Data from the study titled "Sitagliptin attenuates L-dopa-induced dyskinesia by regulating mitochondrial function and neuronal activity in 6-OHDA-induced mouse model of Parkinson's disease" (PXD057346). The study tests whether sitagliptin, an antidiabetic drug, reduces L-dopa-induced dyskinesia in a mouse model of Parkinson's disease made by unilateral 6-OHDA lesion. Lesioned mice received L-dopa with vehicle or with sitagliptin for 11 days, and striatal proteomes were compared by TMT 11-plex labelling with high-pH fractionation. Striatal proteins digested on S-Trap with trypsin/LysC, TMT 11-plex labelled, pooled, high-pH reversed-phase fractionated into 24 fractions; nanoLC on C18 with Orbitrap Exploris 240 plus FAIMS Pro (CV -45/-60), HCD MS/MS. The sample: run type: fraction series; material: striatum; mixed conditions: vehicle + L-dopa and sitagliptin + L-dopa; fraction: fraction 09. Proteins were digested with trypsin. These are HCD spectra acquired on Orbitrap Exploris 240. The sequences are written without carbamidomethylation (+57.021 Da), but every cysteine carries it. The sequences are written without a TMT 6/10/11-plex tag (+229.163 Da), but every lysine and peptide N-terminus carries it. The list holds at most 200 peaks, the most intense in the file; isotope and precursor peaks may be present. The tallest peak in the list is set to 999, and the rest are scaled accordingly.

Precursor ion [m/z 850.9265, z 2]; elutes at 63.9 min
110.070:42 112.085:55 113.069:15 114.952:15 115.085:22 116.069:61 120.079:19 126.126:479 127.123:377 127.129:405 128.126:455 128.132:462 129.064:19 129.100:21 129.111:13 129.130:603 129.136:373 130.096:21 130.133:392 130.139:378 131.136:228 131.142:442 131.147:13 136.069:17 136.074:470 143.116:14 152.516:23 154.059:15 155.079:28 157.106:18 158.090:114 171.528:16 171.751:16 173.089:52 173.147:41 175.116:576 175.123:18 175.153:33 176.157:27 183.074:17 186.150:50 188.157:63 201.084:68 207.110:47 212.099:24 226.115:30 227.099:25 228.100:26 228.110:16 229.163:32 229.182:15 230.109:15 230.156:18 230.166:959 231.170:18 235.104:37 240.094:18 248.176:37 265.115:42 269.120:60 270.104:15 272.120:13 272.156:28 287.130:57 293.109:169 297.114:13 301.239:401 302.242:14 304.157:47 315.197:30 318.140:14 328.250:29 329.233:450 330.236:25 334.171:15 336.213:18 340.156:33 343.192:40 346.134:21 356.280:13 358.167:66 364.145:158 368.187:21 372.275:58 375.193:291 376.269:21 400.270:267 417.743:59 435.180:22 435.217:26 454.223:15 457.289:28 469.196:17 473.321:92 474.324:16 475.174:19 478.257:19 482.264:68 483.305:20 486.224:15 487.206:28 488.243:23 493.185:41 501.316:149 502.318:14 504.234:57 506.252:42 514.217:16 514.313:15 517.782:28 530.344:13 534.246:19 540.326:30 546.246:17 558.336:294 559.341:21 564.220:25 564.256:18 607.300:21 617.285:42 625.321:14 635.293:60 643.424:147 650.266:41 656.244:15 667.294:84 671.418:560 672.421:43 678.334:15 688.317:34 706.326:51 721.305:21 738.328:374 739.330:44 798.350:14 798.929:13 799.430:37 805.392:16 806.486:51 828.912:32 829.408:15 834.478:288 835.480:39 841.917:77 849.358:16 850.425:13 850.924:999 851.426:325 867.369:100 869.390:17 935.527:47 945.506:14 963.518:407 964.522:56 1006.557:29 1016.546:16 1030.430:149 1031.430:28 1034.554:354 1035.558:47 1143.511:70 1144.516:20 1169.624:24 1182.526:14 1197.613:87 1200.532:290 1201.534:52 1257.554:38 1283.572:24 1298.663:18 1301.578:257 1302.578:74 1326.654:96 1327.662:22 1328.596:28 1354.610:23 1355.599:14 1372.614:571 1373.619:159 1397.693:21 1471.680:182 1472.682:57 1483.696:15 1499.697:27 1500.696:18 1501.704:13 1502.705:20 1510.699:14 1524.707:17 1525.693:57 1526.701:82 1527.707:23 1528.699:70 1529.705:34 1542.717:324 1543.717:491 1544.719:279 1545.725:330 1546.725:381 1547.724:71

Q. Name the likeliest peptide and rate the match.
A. VATGLYEAYEAER
Conf.: confident
Close rivals: none close

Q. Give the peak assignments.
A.
* 175.12 = y1 +R
* 304.16 = y2 +E
* 375.19 = y3 +A
* 504.23 = y4 +E
* 667.29 = y5 +Y
* 738.33 = y6 +A
* 867.37 = y7 +E
* 1030.43 = y8 +Y
* 1143.51 = y9 +L
* 1200.53 = y10 +G
* 1301.58 = y11 +T
* 1372.61 = y12 +A
* 329.23 = b1 +V
* 400.27 = b2 +A
* 501.32 = b3 +T
* 558.34 = b4 +G
* 671.42 = b5 +L
* 834.48 = b6 +Y
* 963.52 = b7 +E
* 1034.55 = b8 +A
* 1197.61 = b9 +Y
* 1326.65 = b10 +E
* 1397.69 = b11 +A
* 157.11 = y1-H2O
* 158.09 = y1-NH3
* 287.13 = y2-NH3
* 358.17 = y3-NH3
* 486.22 = y4-H2O
* 487.21 = y4-NH3
* 650.27 = y5-NH3
* 721.31 = y6-NH3
* 1182.53 = y10-H2O
* 1283.57 = y11-H2O
* 1354.61 = y12-H2O
* 483.31 = b3-H2O
* 540.33 = b4-H2O
* 945.51 = b7-H2O
* 1016.55 = b8-H2O
* 301.24 = a1
* 372.28 = a2
* 473.32 = a3
* 530.34 = a4
* 643.42 = a5
* 806.49 = a6
* 935.53 = a7
* 1006.56 = a8
* 1169.62 = a9
* 1298.66 = a10
* 841.92 = precursor-H2O 2+
* 850.92 = precursor 2+
* 155.08 = internal AT-H2O
* 173.09 = internal AT
* 183.07 = internal EA-H2O
* 201.08 = internal EA
* 207.11 = internal AY-CO
* 212.10 = internal ATG-H2O
* 230.11 = internal ATG
* 235.10 = internal AY
* 265.12 = internal YE-CO
* 272.16 = internal TGL
* 293.11 = internal YE
* 334.17 = internal GLY
* 343.19 = internal ATGL
* 346.13 = internal YEA-H2O
* 364.15 = internal YEA
* 435.18 = internal AYEA
* 435.22 = internal TGLY
* 493.19 = internal EAYE
* 112.09 = immonium R-NH3
* 129.11 = immonium R
* 136.07 = immonium Y
* 230.17 = cleaved tag
* 126.13 = reporter
* 127.12 = reporter
* 127.13 = reporter
* 128.13 = reporter
* 128.13 = reporter
* 129.13 = reporter
* 129.14 = reporter
* 130.13 = reporter
* 130.14 = reporter
* 131.14 = reporter
* 131.14 = reporter
* 131.15 = reporter
* 231.17 = cleaved tag 13C
* 302.24 = a1 13C
* 330.24 = b1 13C
* 474.32 = a3 13C
* 502.32 = b3 13C
* 559.34 = b4 13C
* 672.42 = b5 13C
* 739.33 = y6 13C
* 835.48 = b6 13C
* 851.43 = precursor 2+ 13C
* 964.52 = b7 13C
* 1031.43 = y8 13C
* 1035.56 = b8 13C
* 1144.52 = y9 13C
* 1201.53 = y10 13C
* 1302.58 = y11 13C
* 1327.66 = b10 13C
* 1373.62 = y12 13C